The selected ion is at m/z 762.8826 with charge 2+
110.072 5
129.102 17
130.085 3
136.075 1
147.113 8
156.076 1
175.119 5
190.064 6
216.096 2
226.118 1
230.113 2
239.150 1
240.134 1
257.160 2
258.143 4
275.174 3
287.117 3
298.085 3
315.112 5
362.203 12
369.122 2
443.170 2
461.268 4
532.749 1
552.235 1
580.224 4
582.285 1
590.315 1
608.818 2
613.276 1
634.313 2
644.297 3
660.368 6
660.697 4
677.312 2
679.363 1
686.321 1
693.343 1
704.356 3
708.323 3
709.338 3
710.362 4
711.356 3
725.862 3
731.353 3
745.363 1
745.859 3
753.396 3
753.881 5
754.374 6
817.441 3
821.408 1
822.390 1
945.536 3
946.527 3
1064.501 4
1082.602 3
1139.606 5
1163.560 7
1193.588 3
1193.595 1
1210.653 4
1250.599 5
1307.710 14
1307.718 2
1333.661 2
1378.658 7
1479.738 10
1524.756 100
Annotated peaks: immonium H (110.072); y1-18 (129.102); y1-17 (130.085); y1 (147.113); a1 (190.064); int PAG (226.118); y2-18 (257.160); y2-17 (258.143); y2 (275.174); a2 (287.117); b2 (315.112); y3 (362.203); b4 (443.170); y4 (461.268); b9(2+) (532.749); a5 (552.235); b5 (580.224); b10(2+) (582.285); y5 (590.315); y6 (704.356); b6 (708.323); parent-18(2+) (753.881); parent-17(2+) (754.374); y7 (817.441); b7 (821.408); y8 (945.536); b9 (1064.501); y9 (1082.602); y10 (1139.606); b10 (1163.560); y11 (1210.653); b11 (1250.599); y12 (1307.710); b12 (1378.658); parent (1524.756)
Match: [Carbamidomethyl]-C[Carbamidomethyl]PAGHKLNEVSQK
Est. probability: 0.90
Modified residues: carbamidomethylation on the N-terminus and carbamidomethylation on C1; Precursor mass error: -0.5 ppm; Intensity explained: 74%; Bond coverage: 12 of 12; Protein: Fibrillin-1 (FBN1, P35555); Neutral mass: 1523.751 Da; Residues the ladder does not order: none

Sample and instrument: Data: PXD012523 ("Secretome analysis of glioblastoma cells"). The sample originates from Homo sapiens. The sample: strain: LN308 glioblastoma cell line; material: conditioned medium (secretome); medium: serum-free DMEM; extract: ethanol-precipitated proteins, tryptic digest. Digestion was done with trypsin. What were the spectra measured on? Q Exactive.